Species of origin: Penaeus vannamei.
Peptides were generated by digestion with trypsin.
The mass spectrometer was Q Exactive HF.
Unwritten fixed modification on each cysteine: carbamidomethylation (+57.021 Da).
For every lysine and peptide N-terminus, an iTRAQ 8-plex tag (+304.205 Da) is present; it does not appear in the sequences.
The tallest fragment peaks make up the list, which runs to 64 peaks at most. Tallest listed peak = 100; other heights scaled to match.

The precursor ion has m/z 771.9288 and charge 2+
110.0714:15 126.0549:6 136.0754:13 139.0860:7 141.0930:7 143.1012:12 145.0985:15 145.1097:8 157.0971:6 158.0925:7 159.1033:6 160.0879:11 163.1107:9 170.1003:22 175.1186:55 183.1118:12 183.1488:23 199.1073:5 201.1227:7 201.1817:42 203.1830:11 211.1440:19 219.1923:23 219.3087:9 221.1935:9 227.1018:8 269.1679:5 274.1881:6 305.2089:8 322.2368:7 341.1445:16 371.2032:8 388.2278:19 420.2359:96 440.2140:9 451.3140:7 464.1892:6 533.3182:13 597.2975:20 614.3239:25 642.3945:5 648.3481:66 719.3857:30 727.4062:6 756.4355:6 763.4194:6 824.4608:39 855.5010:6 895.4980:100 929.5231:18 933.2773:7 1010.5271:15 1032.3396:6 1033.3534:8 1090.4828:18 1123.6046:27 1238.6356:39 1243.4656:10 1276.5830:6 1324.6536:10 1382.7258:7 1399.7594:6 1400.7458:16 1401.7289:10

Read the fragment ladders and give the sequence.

The neutral mass calculated from the precursor m/z 771.9288 and charge 2+ is 1541.843 Da.

Starting from water plus a proton (19.018), the y series reads from the C-terminus:
y1 175.1186: +156.1008 = R
y2 274.1881: +99.0695 = V
y3 388.2278: +114.0397 = N
y5 614.3239: +226.0961 = a gap that may be E + P (this step gives no order)
y6 727.4062: +113.0823 = L/I
y7 824.4608: +97.0546 = P
y8 895.4980: +71.0372 = A
y9 1010.5271: +115.0291 = D
y10 1123.6046: +113.0775 = L/I
Step from the last y ion to MH+: 419.25 = D with the terminal +304.21

b ladder from the N-terminus, baseline proton = 1.007:
b1 420.2359: +419.2286 = D with the terminal +304.21
b2 533.3182: +113.0823 = L/I
b3 648.3481: +115.0299 = D
b4 719.3857: +71.0376 = A
b6 929.5231: +210.1374 = a gap that may be L/I + P (this step gives no order)

Reading, N- to C-terminus: DLDAPL<gap 226.0961>NVR (unresolved stretches are given as masses). L stands for leucine or isoleucine, which have the same mass.

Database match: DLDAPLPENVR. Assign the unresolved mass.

226.0961: PE, 226.095 by calculation
Calculated mass 1541.836 Da; observed 1541.843 Da.

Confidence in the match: secure
Assigned peaks: y1+ = 175.12 | y2+ = 274.19 | y3+ = 388.23 | y5+ = 614.32 | y6+ = 727.41 | y7+ = 824.46 | y8+ = 895.50 | y9+ = 1010.53 | y10+ = 1123.60 | b1+ = 420.24 | b2+ = 533.32 | b3+ = 648.35 | b4+ = 719.39 | b6+ = 929.52 | y1-NH3+ = 158.09 | y3-NH3+ = 371.20 | y5-NH3+ = 597.30 | int(PL-CO) = 183.15 | int(PE-CO) = 199.11 | int(PL) = 211.14 | int(PE) = 227.10 | int(PEN) = 341.14 | int(PENV) = 440.21